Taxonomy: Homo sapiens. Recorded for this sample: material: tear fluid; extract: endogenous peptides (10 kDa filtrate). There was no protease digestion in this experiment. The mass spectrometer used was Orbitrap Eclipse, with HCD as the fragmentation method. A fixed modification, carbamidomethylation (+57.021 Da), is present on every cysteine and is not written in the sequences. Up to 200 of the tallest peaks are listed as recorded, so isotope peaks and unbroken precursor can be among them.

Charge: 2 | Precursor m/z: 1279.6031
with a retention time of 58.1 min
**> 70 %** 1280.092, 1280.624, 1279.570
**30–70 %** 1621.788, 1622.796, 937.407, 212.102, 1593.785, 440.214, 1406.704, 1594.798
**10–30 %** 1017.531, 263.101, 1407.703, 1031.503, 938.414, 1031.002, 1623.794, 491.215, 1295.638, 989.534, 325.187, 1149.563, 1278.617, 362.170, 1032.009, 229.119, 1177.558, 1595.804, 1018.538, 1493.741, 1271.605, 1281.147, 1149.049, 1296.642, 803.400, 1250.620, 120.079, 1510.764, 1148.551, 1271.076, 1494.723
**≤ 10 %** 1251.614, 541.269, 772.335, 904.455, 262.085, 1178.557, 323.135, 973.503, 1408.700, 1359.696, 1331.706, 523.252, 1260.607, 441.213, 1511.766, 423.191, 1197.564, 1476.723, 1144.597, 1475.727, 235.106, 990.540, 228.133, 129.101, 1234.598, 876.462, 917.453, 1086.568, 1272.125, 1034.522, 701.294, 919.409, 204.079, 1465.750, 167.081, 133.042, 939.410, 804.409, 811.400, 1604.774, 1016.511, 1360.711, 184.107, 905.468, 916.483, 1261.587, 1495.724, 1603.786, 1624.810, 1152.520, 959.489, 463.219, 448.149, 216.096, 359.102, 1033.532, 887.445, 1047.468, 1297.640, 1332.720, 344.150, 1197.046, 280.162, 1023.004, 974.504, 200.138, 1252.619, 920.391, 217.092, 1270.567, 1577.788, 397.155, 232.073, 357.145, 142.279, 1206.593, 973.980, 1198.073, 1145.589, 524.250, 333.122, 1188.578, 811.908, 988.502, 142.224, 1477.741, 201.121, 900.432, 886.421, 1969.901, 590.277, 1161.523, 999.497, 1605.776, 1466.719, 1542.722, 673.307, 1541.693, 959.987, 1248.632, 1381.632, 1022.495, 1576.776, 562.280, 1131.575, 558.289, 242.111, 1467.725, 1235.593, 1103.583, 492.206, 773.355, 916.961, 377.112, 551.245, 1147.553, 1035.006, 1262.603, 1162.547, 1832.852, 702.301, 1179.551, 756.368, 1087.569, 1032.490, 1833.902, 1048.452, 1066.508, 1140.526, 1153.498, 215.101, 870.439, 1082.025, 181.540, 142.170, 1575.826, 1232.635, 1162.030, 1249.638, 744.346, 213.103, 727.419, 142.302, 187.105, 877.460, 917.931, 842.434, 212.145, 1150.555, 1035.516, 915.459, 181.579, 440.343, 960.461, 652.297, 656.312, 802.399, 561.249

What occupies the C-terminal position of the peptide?
Phenylalanine (F).

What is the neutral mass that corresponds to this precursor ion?
2557.192 Da, found by subtracting 1.00728 from the m/z and multiplying the difference by 2.

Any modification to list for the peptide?
No modification to report.

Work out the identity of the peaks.
  120.079 imm(F)
  133.042 imm(C(cam))
  184.107 internal-PN-CO
  187.105 internal-DV-CO
  200.138 internal-NL-CO
  201.121 internal-VE-CO
  204.079 internal-CA-CO
  212.102 internal-PN
  213.103 internal-PN 13C
  215.101 internal-DV
  216.096 internal-SQ
  228.133 internal-NL
  229.119 internal-VE
  232.073 internal-CA
  235.106 a2
  262.085 internal-CT
  263.101 b2
  325.187 internal-PNL
  333.122 internal-TCA
  359.102 internal-DTC-H2O
  362.170 b3
  377.112 internal-DTC
  397.155 y3
  440.214 internal-PNLD
  441.213 internal-PNLD 13C
  448.149 internal-DTCA
  463.219 a4
  491.215 b4
  590.277 b5
  701.294 internal-PNLDTC
  702.301 internal-PNLDTC 13C
  802.399 b14-H2O²⁺
  803.400 b7
  804.409 b7 13C
  811.400 b14²⁺
  811.908 b14²⁺ 13C
  886.421 b8-H2O
  904.455 b8
  916.961 b16²⁺
  919.409 y8-H2O
  920.391 y8-NH3
  937.407 y8
  938.414 y8 13C
  939.410 y8 13C2
  973.503 b17²⁺
  989.534 a9
  990.540 a9 13C
  1017.531 b9
  1018.538 b9 13C
  1022.495 b18-NH3²⁺
  1023.004 b18-NH3²⁺ 13C
  1031.002 b18²⁺
  1031.503 b18²⁺ 13C
  1032.009 b18²⁺ 13C2
  1034.522 y18²⁺
  1047.468 y9-H2O
  1048.452 y9-NH3
  1148.551 y20²⁺
  1149.049 y20²⁺ 13C
  1149.563 a10
  1152.520 y10
  1161.523 b20²⁺
  1162.030 b20²⁺ 13C
  1177.558 b10
  1178.557 b10 13C
  1179.551 b10 13C2
  1197.046 b21²⁺
  1197.564 y21-NH3²⁺
  1198.073 y21-NH3²⁺ 13C
  1260.607 b11-H2O
  1261.587 b11-NH3
  1271.076 prec-NH3²⁺
  1381.632 y12
  1406.704 b12
  1407.703 b12 13C
  1408.700 b12 13C2
  1465.750 a13
  1475.727 b13-H2O
  1476.723 b13-NH3
  1493.741 b13
  1541.693 y13
  1603.786 b14-H2O
  1604.774 b14-NH3
  1605.776 b14-NH3 13C
  1621.788 b14
  1622.796 b14 13C
  1623.794 b14 13C2
  1624.810 b14 13C3

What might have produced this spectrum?
FDVEVGRTICTKSQPNLDTCAF
Assignment confidence: 99%

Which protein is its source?
Cystatin-S (CST4, P01036), residues 85 to 106 (shared; other genes: 1).

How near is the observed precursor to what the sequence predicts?
m/z (calc) = 1279.6043; error = -1.0 ppm.

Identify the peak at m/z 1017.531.
m/z 1017.531 is due to b9, that is, the first 9 residues (FDVEVGRTI), charge 1+.

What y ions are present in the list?
y3, y8, y10, y12, y13, y18 and y20.